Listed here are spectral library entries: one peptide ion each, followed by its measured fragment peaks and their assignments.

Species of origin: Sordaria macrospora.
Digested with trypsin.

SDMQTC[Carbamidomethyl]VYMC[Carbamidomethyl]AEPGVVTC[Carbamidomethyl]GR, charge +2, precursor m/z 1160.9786
[175.117, 15](y1) [212.104, 14] [232.140, 24](y2) [260.106, 61](int. MQ)
[334.107, 19](b3) [343.142, 13](int. MQT-18) [351.131, 18] [361.152, 40](int. MQT)
[392.170, 34](y3) [462.163, 31](b4) [493.219, 159](y4) [545.198, 29](b5-18)
[563.211, 49](b5) [564.225, 22] [576.295, 21] [592.287, 194](y5)
[685.294, 13] [714.285, 17] [723.244, 24](b6) [731.303, 26]
[804.306, 24](b7-18) [822.301, 55](b7) [828.406, 52](y8-17) [845.430, 999](y8)
[956.465, 17](y9-18) [967.369, 14](b8-18) [974.475, 200](y9) [1045.513, 173](y10)
[1099.382, 18](b9-17) [1205.537, 344](y11) [1207.508, 14] [1336.575, 379](y12)
[1338.562, 30] [1499.640, 460](y13) [1598.683, 67](y14) [1599.701, 115]
[1758.698, 43] [1759.759, 135] [1858.736, 17] [1859.775, 120](y16)
ID confidence: confident, 99%

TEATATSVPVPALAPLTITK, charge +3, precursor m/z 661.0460
[141.102, 143](int. PA-28) [147.113, 50](y1) [157.134, 53](int. AL-28) [169.097, 300](int. PA)
[169.133, 157](int. VP-28) [185.128, 94](int. AL) [197.128, 104](int. VP) [203.102, 103](a2)
[231.097, 101](b2) [248.161, 54](y2) [282.182, 180](int. PAL) [301.838, 49]
[302.135, 75](b3) [312.190, 52](int. PLT) [336.718, 50](y6(2+)) [353.219, 139](int. PALA)
[372.183, 55] [385.172, 56](b4-18) [456.206, 49](b5-18) [462.290, 51](y4)
[512.823, 322](y10(2+)) [553.262, 79] [608.269, 52] [624.298, 95]
[626.277, 112] [644.292, 112](b7-18) [651.345, 132] [672.430, 733](y6)
[725.342, 163] [743.337, 213] [743.482, 219] [753.397, 61]
[761.366, 59](b8) [831.412, 83] [856.553, 427](y8) [927.584, 251](y9)
[1024.639, 999](y10) [1037.545, 60] [1220.765, 192](y12) [1320.687, 100]
ID confidence: confident, 99%

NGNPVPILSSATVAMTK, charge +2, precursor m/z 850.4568
[169.134, 95](int. PV-28) [172.072, 108](b2) [183.149, 50](int. PI-28) [197.129, 35](int. PV)
[211.144, 41](int. PI) [258.120, 54](a3) [268.104, 22](b3-18) [269.088, 61](b3-17)
[286.114, 202](b3) [311.170, 36](int. NPV) [324.228, 30](int. PIL) [340.162, 45]
[366.141, 110](b4-17) [383.167, 71](b4) [411.261, 20](int. PILS) [420.185, 26]
[437.214, 57] [448.181, 60] [450.238, 42](y4) [454.243, 23](a5)
[465.209, 135](b5-17) [482.235, 49](b5) [549.308, 23](y5) [609.842, 92](y12(2+))
[650.354, 30](y6) [652.366, 32] [721.395, 26](y7) [751.437, 45]
[769.443, 25] [808.426, 35](y8) [822.472, 26] [840.479, 40]
[895.456, 112](y9) [971.518, 19] [1008.540, 134](y10) [1121.620, 26](y11)
[1200.664, 47](y12-18) [1218.676, 999](y12) [1317.742, 30](y13) [1414.788, 217](y14)
ID confidence: confident, 99%